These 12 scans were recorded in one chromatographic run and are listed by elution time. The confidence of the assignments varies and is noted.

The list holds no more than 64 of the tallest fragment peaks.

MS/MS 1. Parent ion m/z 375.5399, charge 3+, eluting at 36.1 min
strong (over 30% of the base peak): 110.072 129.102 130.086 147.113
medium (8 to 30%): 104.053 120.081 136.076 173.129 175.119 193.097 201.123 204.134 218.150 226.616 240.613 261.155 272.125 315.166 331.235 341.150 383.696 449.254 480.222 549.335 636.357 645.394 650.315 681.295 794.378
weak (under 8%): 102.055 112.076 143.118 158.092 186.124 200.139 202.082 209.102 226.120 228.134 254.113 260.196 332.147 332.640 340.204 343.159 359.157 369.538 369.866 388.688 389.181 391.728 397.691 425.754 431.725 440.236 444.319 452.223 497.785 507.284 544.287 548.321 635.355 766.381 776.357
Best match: (fo)-KDAHSNLLAK
Assignment confidence: 85%
Mods: formylation on the N-terminus
Peak identities: {"y1": 147.113, "y2": 218.150, "y3": 331.235, "y4": 444.319, "y6": 645.394, "y7²⁺": 391.728, "b2": 272.125, "b3": 343.159, "b4": 480.222, "b4²⁺": 240.613, "b6": 681.295, "b6²⁺": 341.150, "b7": 794.378, "b7²⁺": 397.691, "y1-NH3": 130.086, "y2-H2O": 200.139, "y2-NH3": 201.123, "b2-H2O": 254.113, "b6-H2O²⁺": 332.147, "b6-NH3²⁺": 332.640, "b7-H2O": 776.357, "b7-H2O²⁺": 388.688, "b7-NH3²⁺": 389.181, "a1": 129.102, "a3": 315.166, "a4": 452.223, "a7": 766.381, "precursor-H2O³⁺": 369.538, "precursor-NH3³⁺": 369.866, "int(SN)": 202.082, "int(AH)": 209.102, "int(NL)": 228.134, "immonium H": 110.072}

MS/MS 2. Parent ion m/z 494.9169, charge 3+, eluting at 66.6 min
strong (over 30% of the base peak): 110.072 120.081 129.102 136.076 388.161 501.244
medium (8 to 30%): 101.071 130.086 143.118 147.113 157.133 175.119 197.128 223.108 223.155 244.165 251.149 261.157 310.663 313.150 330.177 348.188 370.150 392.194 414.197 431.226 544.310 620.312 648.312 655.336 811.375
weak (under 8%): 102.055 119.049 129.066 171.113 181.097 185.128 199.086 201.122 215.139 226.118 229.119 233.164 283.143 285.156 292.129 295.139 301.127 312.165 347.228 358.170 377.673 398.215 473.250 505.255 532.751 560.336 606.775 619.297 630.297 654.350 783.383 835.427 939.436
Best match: SYHIFYQITS(-h2o)NK
Assignment confidence: 75%
Lower-ranked matches: SYHIFYQIT(-h2o)SNK (prob. 10%)
Peak identities (best match): {"y1": 147.113, "y2": 261.157, "y3": 330.177, "y4": 431.226, "y5": 544.310, "y7": 835.427, "b3": 388.161, "b4": 501.244, "b5": 648.312, "b6": 811.375, "b7": 939.436, "y1-H2O": 129.102, "y1-NH3": 130.086, "y3-H2O": 312.165, "y3-NH3": 313.150, "y4-NH3": 414.197, "y6-H2O": 654.350, "y6-NH3": 655.336, "b3-H2O": 370.150, "b5-H2O": 630.297, "a2": 223.108, "a4": 473.250, "a6": 783.383, "int(IT-H2O)": 197.128, "int(IT)": 215.139, "int(HI-CO)": 223.155, "int(HI)": 251.149, "int(YQ)": 292.129, "int(YH)": 301.127, "int(HIF)": 398.215, "immonium Q": 101.071, "immonium H": 110.072, "immonium F": 120.081, "immonium Y": 136.076}

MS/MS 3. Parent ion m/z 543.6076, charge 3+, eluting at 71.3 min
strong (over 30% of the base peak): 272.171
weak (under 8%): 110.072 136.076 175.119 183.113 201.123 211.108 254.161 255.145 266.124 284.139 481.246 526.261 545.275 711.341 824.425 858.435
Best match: E(-h2o)VESIGAHLNAYSTR
Assignment confidence: 15%
Lower-ranked matches: EVES(-h2o)IGAHLNAYSTR (prob. 10%); EVE(-h2o)SIGAHLNAYSTR (prob. 10%)
Peak identities (best match): {"y1": 175.119, "y4": 526.261, "y6": 711.341, "y7": 824.425, "y8²⁺": 481.246, "y10²⁺": 545.275, "b2": 211.108, "a2": 183.113, "immonium H": 110.072, "immonium Y": 136.076}

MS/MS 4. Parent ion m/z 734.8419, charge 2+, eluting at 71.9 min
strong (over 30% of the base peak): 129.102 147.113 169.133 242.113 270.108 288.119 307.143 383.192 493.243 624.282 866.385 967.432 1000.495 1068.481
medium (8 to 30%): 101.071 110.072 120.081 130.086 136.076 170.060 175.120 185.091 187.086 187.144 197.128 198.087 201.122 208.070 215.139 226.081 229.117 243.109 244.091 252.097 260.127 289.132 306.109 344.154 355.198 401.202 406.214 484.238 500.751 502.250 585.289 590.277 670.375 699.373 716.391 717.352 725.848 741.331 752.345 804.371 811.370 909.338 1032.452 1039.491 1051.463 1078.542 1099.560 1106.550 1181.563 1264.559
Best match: (fo)-TGTLTTNQMSVC(cam)K
Assignment confidence: 85%
Mods: formylation on the N-terminus and carbamidomethylation on C12
Peak identities: {"y1": 147.113, "y2": 307.143, "y3": 406.214, "y4": 493.243, "y5": 624.282, "y6": 752.345, "y7": 866.385, "y8": 967.432, "y9": 1068.481, "y10": 1181.563, "b3": 288.119, "b4": 401.202, "b5": 502.250, "y1-H2O": 129.102, "y1-NH3": 130.086, "y2-H2O": 289.132, "y9-NH3": 1051.463, "b3-H2O": 270.108, "b4-H2O": 383.192, "b5-H2O": 484.238, "b6-H2O": 585.289, "a3": 260.127, "int(TL-CO)": 187.144, "int(TL-H2O)": 197.128, "int(TL)": 215.139, "int(NQ)": 243.109, "int(TNQ)": 344.154, "immonium Q": 101.071}

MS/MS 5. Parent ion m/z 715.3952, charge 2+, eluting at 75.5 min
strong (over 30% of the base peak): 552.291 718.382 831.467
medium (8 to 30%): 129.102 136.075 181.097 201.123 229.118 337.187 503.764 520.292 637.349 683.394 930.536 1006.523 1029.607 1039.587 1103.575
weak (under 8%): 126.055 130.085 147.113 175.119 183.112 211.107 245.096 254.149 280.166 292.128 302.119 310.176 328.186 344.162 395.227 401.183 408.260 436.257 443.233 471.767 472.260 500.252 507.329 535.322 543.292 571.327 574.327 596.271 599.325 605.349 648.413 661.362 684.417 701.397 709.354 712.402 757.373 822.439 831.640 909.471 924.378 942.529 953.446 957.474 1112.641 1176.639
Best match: K(fo)PM(ox)VVLGSSALQR
Assignment confidence: 85%
Mods: formylation on K1 and oxidation on M3
Peak identities: {"y1": 175.119, "y5": 574.327, "y6": 661.362, "y7": 718.382, "y8": 831.467, "y9": 930.536, "y10": 1029.607, "y11": 1176.639, "y12²⁺": 637.349, "b2": 254.149, "b3": 401.183, "b4": 500.252, "b5": 599.325, "b6": 712.402, "y11-CH4SO": 1112.641, "y12-CH4SO²⁺": 605.349, "b3-CH4SO": 337.187, "b4-CH4SO": 436.257, "b5-CH4SO": 535.322, "a1": 129.102, "a4": 472.260, "a5": 571.327, "precursor-CH4SO²⁺": 683.394, "int(PM(ox)V)": 344.162, "int(PM(ox)VV)": 443.233}

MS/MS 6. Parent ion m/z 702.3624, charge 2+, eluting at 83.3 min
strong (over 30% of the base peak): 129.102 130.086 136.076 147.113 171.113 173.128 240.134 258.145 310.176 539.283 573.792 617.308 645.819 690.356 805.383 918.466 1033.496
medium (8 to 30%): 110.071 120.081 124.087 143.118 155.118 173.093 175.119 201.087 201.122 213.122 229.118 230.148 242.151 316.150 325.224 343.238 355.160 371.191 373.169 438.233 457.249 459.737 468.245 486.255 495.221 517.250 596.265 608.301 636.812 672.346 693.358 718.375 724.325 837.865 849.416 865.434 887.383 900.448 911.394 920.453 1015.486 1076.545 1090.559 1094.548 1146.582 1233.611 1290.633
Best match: AEIGIAMGS(fo)GTAVAK
Assignment confidence: 55%
Lower-ranked matches: AEIGIAMGSGT(fo)AVAK (prob. 30%)
Peak identities (best match): {"y1": 147.113, "y8": 718.375, "y9": 849.416, "y10": 920.453, "y12": 1090.559, "b2": 201.087, "b4": 371.191, "y1-H2O": 129.102, "y1-NH3": 130.086, "y2-NH3": 201.122, "a2": 173.093, "precursor-H2O²⁺": 693.358}

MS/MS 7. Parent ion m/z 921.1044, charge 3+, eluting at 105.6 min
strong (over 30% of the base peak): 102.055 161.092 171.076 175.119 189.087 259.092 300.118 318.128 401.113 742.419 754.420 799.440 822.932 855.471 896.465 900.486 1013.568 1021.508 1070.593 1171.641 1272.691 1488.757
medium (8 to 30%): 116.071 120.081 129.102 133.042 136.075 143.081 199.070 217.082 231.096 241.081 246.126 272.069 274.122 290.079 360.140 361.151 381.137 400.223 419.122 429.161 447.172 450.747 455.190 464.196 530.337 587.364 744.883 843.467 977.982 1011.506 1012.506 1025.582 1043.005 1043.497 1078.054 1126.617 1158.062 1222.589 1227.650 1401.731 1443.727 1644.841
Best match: STEEC(cam)LSYFGVSETTGLTPDQVK(cam)R
Assignment confidence: 60%
Lower-ranked matches: STEEC(cam)LSYFGVSETTGLTPD(cam)QVKR (prob. 15%)
Peak identities (best match): {"y1": 175.119, "y4": 587.364, "y6": 799.440, "y6²⁺": 400.223, "y7": 900.486, "y7²⁺": 450.747, "y8": 1013.568, "y9": 1070.593, "y10": 1171.641, "y11": 1272.691, "y12": 1401.731, "y13": 1488.757, "y13²⁺": 744.883, "y15": 1644.841, "y15²⁺": 822.932, "y16²⁺": 896.465, "y18²⁺": 1021.508, "y19²⁺": 1078.054, "y20²⁺": 1158.062, "y21²⁺": 1222.589, "b2": 189.087, "b3": 318.128, "b4": 447.172, "y18-H2O²⁺": 1012.506, "b2-H2O": 171.076, "b3-H2O": 300.118, "b4-H2O": 429.161, "a2": 161.092, "int(SE-H2O)": 199.070, "int(SE)": 217.082, "int(TE)": 231.096, "int(EE-H2O)": 241.081, "int(C(cam)L-CO)": 246.126, "int(EE)": 259.092, "int(EC(cam)-H2O)": 272.069, "int(C(cam)L)": 274.122, "int(EC(cam))": 290.079, "int(TEE)": 360.140, "int(C(cam)LS)": 361.151, "int(EEC(cam)-H2O)": 401.113, "int(EEC(cam))": 419.122, "int(SYFG)": 455.190, "immonium E": 102.055, "immonium F": 120.081, "immonium C(cam)": 133.042, "immonium Y": 136.075}

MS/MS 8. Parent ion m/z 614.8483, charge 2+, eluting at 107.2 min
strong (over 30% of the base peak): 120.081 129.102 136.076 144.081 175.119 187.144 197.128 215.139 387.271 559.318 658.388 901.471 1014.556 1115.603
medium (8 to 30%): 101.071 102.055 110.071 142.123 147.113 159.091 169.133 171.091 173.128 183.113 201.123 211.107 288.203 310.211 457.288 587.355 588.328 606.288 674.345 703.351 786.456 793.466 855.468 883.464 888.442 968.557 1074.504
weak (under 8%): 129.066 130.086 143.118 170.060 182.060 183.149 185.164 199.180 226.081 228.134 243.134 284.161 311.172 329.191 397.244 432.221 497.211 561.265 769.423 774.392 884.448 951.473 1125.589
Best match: ITLS(fo)QVGDVLR
Assignment confidence: 90%
Mods: formylation on S4
Peak identities: {"y1": 175.119, "y2": 288.203, "y3": 387.271, "y5": 559.318, "y6": 658.388, "y8": 901.471, "y9": 1014.556, "y10": 1115.603, "b2": 215.139, "y7-NH3": 769.423, "y8-H2O": 883.464, "y8-NH3": 884.448, "b2-H2O": 197.128, "b3-H2O": 310.211, "a2": 187.144, "int(QV)": 228.134, "immonium Q": 101.071}

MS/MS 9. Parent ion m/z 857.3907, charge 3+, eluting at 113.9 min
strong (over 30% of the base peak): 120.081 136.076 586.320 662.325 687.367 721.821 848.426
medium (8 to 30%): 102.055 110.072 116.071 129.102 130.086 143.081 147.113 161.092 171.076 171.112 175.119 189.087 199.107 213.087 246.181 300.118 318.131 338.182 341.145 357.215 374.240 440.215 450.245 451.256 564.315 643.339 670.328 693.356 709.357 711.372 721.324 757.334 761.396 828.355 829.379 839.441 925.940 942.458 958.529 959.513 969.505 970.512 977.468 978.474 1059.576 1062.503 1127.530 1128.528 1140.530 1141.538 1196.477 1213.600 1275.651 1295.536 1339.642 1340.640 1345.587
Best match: no reliable match

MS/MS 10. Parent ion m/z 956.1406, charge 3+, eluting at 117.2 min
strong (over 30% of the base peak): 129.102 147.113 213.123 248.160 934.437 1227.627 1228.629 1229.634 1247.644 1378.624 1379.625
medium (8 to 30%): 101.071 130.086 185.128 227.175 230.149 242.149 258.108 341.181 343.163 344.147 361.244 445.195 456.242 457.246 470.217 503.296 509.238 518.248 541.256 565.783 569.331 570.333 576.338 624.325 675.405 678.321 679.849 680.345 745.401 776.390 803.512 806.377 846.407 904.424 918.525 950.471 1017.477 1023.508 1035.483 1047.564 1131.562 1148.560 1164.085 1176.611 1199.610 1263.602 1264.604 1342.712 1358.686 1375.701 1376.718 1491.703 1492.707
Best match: (fo)-ALQEAHQQTLDDLQAEEDKVNTLTK
Assignment confidence: 85%
Mods: formylation on the N-terminus
Peak identities: {"y1": 147.113, "y2": 248.160, "y3": 361.244, "y5": 576.338, "y6": 675.405, "y8": 918.525, "y9": 1047.564, "y10": 1176.611, "y11": 1247.644, "y11²⁺": 624.325, "y12": 1375.701, "b2": 213.123, "b3": 341.181, "b5": 541.256, "b6": 678.321, "b7": 806.377, "b8": 934.437, "b9": 1035.483, "b9²⁺": 518.248, "b10": 1148.560, "b11": 1263.602, "b12": 1378.624, "b13": 1491.703, "y1-H2O": 129.102, "y1-NH3": 130.086, "y2-H2O": 230.149, "y11-H2O": 1229.634, "y12-NH3": 1358.686, "y12-NH3²⁺": 679.849, "b9-H2O": 1017.477, "b9-H2O²⁺": 509.238, "b10-H2O²⁺": 565.783, "a2": 185.128, "precursor-NH3³⁺": 950.471, "int(LQ)": 242.149, "int(QE)": 258.108, "int(LDD)": 344.147, "int(TLDD)": 445.195, "immonium Q": 101.071, "y12-NH3²⁺+i": 680.345, "b11+i": 1264.604, "b12+i": 1379.625, "b13+i": 1492.707}

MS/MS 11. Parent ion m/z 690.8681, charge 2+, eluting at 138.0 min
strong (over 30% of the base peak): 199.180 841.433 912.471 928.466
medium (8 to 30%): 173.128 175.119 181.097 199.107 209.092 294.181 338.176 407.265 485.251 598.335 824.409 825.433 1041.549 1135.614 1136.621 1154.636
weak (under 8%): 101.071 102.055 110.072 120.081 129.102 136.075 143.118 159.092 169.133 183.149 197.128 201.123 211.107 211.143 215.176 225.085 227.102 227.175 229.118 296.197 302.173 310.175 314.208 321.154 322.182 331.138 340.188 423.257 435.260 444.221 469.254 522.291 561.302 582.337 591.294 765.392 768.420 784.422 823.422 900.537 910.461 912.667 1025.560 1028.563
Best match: unidentified

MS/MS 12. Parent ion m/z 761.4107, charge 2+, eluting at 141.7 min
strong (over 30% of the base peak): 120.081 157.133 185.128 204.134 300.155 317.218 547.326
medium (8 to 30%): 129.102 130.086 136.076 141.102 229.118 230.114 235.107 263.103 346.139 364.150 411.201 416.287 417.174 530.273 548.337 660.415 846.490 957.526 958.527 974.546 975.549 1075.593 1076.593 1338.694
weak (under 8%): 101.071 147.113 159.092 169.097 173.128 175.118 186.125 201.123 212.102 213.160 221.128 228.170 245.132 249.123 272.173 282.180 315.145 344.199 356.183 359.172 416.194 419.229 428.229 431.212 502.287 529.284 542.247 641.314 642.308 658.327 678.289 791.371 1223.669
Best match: unidentified

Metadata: The specimen is from Mus musculus. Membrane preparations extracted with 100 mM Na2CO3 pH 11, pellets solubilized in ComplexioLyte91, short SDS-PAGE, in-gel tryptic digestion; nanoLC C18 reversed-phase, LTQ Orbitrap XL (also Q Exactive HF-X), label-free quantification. Conditions of this sample: genotype: wild type; material: skeletal muscle; extract: integral membrane fraction (carbonate-extracted); time: adult. Protein digestion was performed with trypsin.